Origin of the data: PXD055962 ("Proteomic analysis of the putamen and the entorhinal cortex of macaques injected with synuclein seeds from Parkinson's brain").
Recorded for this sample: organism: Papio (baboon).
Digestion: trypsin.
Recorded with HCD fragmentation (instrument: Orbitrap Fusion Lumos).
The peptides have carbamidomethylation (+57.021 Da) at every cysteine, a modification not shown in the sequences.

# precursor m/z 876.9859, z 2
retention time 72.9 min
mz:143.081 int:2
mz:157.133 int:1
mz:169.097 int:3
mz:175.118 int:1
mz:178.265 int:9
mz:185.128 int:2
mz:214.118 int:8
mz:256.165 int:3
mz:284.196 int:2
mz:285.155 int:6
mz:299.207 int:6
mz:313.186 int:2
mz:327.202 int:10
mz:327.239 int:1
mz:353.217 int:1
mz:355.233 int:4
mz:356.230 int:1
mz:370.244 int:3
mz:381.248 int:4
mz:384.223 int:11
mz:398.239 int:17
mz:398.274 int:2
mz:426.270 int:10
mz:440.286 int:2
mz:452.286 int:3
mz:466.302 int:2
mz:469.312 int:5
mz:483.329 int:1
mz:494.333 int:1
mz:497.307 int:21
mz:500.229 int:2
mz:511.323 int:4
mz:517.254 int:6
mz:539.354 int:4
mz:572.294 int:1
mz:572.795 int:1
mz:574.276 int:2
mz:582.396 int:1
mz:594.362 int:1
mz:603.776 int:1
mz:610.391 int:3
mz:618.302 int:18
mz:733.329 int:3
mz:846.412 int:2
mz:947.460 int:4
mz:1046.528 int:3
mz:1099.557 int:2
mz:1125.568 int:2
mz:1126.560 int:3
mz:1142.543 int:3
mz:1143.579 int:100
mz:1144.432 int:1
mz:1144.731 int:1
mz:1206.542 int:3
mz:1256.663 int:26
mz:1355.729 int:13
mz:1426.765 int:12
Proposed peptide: AAAIAVLPVTLDTPMNR
Estimated confidence: confident, 99%
Modified residues: none | Monoisotopic mass: 1751.9604 Da | Precursor error: -1.8 ppm | Bonds covered: 13 of 16 | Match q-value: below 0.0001 | Precursor neutral mass: 1751.957 Da | Order taken from the database: P14-N16
Identified fragments: b2 at 143.081; AI-28 internal at 157.133; y1 at 175.118; AI internal at 185.128; b3 at 214.118; AAI internal at 256.165; IAV internal at 284.196; a4 at 299.207; b4 at 327.202; AIAV internal at 355.233; a5 at 370.244; AVLP internal at 381.248; b5 at 398.239; a6 at 469.312; b6 at 497.307; y4-17 at 500.229; y4 at 517.254; y10^2+ at 572.294; y10^2+ M+1 at 572.795; a7 at 582.396; b7 at 610.391; y5 at 618.302; y6 at 733.329; y7 at 846.412; y8 at 947.460; y9 at 1046.528; y10-18 at 1125.568; y10-17 at 1126.560; y10 at 1143.579; y11 at 1256.663; y12 at 1355.729; y13 at 1426.765